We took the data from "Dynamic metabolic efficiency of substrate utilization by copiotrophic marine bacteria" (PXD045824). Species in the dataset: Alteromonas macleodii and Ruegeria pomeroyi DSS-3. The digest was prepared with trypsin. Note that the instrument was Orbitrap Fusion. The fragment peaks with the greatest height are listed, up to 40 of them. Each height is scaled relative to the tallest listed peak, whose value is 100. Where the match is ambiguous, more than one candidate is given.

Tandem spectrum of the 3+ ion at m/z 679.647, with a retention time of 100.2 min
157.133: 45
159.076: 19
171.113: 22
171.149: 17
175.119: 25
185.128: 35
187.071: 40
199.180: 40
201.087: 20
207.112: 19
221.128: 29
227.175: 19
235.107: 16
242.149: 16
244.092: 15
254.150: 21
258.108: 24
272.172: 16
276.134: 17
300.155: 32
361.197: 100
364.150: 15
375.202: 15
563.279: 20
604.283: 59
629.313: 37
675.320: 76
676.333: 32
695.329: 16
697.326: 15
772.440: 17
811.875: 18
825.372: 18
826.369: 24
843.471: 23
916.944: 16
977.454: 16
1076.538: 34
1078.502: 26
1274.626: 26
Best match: ASLADGAEFAADGSVAGADWR - high, 90%
Modified residues: none | Chemical formula: C87H129N25O32 | Theoretical neutral mass: 2035.9235 Da | Species: Ruegeria pomeroyi
Fragment ions: [(175.119, "y1"), (361.197, "y2"), (604.283, "y5"), (675.320, "y6"), (159.076, "b2"), (254.150, "b3-18"), (244.092, "internal-ADG"), (258.108, "internal-GAE"), (300.155, "internal-LAD")]
Likely also present: ILSFSVDPVTGYQPYHGR, 3+, precursor 679.34. Ions: b2 227.175, y5 629.313, y8 977.454, y9 1078.502, y11 1274.626